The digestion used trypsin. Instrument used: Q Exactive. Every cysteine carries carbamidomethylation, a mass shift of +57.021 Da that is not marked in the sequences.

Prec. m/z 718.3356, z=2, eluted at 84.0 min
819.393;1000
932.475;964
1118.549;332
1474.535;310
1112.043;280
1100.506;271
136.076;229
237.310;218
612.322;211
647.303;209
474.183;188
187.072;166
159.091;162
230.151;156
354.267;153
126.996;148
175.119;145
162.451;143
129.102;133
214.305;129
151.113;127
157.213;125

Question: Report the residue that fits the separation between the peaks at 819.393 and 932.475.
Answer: A residue mass of 113.084, that of leucine or isoleucine (L/I), matches the observed gap of 113.082.

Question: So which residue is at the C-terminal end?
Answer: Arginine, R.

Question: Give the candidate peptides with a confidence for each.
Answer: EGMWLTAEQQSR
Confidence: 0.99
Alternative assignments: nothing close

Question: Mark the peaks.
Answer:
| m/z | ion |
|---|---|
| 175.119 | y(1) |
| 647.303 | y(5) |
| 819.393 | y(7) |
| 932.475 | y(8) |
| 1118.549 | y(9) |
| 187.072 | b(2) |
| 159.091 | immonium W |

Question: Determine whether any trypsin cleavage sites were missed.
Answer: Zero.

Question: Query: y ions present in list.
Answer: y1, y5, y7, y8 and y9.

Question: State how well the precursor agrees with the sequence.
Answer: The calculated m/z equals 718.3354; accordingly, the error equals +0.3 ppm.